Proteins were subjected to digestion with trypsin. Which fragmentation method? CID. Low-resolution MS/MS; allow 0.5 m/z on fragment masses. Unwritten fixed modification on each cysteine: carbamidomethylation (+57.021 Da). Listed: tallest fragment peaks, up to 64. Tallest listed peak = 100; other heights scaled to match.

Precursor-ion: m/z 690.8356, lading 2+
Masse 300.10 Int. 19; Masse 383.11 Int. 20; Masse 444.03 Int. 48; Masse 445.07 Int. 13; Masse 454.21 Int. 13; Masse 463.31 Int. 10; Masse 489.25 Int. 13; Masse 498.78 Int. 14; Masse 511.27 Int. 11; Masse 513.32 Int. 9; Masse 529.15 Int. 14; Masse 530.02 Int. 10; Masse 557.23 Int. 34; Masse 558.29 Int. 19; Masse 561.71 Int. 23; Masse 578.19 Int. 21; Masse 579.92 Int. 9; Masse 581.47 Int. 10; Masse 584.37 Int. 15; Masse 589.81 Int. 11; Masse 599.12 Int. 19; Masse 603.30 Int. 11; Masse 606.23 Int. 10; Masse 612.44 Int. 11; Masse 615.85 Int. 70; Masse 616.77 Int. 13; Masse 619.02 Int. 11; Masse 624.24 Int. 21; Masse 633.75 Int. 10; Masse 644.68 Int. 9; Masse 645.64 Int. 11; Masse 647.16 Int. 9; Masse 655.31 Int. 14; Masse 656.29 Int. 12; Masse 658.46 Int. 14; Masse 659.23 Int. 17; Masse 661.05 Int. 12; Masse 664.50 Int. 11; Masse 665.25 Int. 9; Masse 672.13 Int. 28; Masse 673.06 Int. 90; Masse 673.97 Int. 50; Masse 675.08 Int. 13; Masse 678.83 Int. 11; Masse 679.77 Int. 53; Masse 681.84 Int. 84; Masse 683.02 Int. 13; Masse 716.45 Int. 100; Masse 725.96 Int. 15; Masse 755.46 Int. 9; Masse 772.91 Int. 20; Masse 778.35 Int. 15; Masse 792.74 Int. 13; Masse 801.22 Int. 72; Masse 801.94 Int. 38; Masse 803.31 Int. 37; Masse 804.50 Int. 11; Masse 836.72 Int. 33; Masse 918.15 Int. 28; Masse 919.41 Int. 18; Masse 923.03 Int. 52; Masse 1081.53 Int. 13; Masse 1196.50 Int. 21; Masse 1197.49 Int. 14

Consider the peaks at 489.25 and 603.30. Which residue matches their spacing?
The separation is 114.05, consistent with asparagine (N) at residue mass 114.04.

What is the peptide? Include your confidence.
ALDYDSLNENVK
Match confidence: 0.99

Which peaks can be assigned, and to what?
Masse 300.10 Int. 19 b3; Masse 383.11 Int. 20 ?; Masse 444.03 Int. 48 ?; Masse 445.07 Int. 13 ?; Masse 454.21 Int. 13 ?; Masse 463.31 Int. 10 b4; Masse 489.25 Int. 13 y4; Masse 498.78 Int. 14 ?; Masse 511.27 Int. 11 ?; Masse 513.32 Int. 9 ?; Masse 529.15 Int. 14 ?; Masse 530.02 Int. 10 ?; Masse 557.23 Int. 34 ?; Masse 558.29 Int. 19 ?; Masse 561.71 Int. 23 ?; Masse 578.19 Int. 21 b5; Masse 579.92 Int. 9 ?; Masse 581.47 Int. 10 ?; Masse 584.37 Int. 15 ?; Masse 589.81 Int. 11 ?; Masse 599.12 Int. 19 ?; Masse 603.30 Int. 11 y5; Masse 606.23 Int. 10 ?; Masse 612.44 Int. 11 ?; Masse 615.85 Int. 70 ?; Masse 616.77 Int. 13 ?; Masse 619.02 Int. 11 ?; Masse 624.24 Int. 21 ?; Masse 633.75 Int. 10 ?; Masse 644.68 Int. 9 ?; Masse 645.64 Int. 11 ?; Masse 647.16 Int. 9 b6-H2O; Masse 655.31 Int. 14 y11^2+; Masse 656.29 Int. 12 ?; Masse 658.46 Int. 14 ?; Masse 659.23 Int. 17 ?; Masse 661.05 Int. 12 ?; Masse 664.50 Int. 11 ?; Masse 665.25 Int. 9 ?; Masse 672.13 Int. 28 ?; Masse 673.06 Int. 90 ?; Masse 673.97 Int. 50 ?; Masse 675.08 Int. 13 ?; Masse 678.83 Int. 11 ?; Masse 679.77 Int. 53 ?; Masse 681.84 Int. 84 parent-H2O^2+; Masse 683.02 Int. 13 ?; Masse 716.45 Int. 100 y6; Masse 725.96 Int. 15 ?; Masse 755.46 Int. 9 ?; Masse 772.91 Int. 20 ?; Masse 778.35 Int. 15 b7; Masse 792.74 Int. 13 ?; Masse 801.22 Int. 72 ?; Masse 801.94 Int. 38 ?; Masse 803.31 Int. 37 y7; Masse 804.50 Int. 11 y7 iso1; Masse 836.72 Int. 33 ?; Masse 918.15 Int. 28 ?; Masse 919.41 Int. 18 ?; Masse 923.03 Int. 52 ?; Masse 1081.53 Int. 13 y9; Masse 1196.50 Int. 21 y10; Masse 1197.49 Int. 14 y10 iso1

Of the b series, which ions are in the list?
b3, b4, b5 and b7.

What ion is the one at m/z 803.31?
m/z 803.31: y7, the last 7 residues (SLNENVK), charge 1+.

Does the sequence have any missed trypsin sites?
No, none.

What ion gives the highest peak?
m/z 716.45 corresponds to y6, i.e. the last 6 residues (LNENVK), charge 1+.